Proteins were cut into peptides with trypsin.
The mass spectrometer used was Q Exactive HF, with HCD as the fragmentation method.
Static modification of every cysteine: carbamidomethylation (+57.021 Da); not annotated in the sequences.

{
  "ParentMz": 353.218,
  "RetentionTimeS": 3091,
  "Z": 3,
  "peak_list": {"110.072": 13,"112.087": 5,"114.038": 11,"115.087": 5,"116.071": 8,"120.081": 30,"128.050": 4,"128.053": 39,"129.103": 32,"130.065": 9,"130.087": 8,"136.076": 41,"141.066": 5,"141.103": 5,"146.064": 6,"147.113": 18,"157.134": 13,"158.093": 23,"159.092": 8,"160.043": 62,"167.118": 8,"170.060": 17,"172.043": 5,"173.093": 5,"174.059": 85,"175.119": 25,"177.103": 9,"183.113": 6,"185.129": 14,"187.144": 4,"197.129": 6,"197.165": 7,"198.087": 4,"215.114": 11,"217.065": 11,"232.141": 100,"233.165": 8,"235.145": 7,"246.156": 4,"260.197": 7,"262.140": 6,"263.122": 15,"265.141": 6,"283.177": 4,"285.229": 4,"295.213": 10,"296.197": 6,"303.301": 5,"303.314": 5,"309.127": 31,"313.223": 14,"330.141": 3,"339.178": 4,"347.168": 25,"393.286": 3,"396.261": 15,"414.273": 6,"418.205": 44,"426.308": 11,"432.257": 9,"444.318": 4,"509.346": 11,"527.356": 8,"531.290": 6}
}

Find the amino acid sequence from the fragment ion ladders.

The precursor ion (m/z 353.218, charge 3+) has a neutral mass of 1056.632 Da.

From a start of water plus a proton (19.018), the y ions read from the C-terminal end:
y1 175.119: +156.101 = R
y2 232.141: +57.022 = G
y3 347.168: +115.027 = D
y4 418.205: +71.037 = A
y5 531.290: +113.085 = L/I
From: last y ion; to: whole peptide (MH+); difference: 526.35 = a gap (residues unknown)

In the b series, reading runs from the N-terminus and begins at a proton (1.007):
b(n) 313.223: +312.216 = maybe R + R
b(n) 426.308: +113.085 = L/I
b(n) 527.356: +101.048 = T

These singly charged ions give only part of the sequence: <312.216>LTLADGR. L stands for leucine or isoleucine, which have the same mass.

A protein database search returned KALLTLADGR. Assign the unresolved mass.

312.216 = KAL (calculated 312.216)
Its calculated mass is 1056.629 Da, and the precursor gives 1056.632.

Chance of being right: 99%
Annotated peaks:
175.119  y1
232.141  y2
347.168  y3
418.205  y4
531.290  y5
313.223  b3
426.308  b4
527.356  b5
158.093  y1-NH3
215.114  y2-NH3
330.141  y3-NH3
183.113  b2-NH3
295.213  b3-H2O
296.197  b3-NH3
509.346  b5-H2O
285.229  a3
112.087  imm R-NH3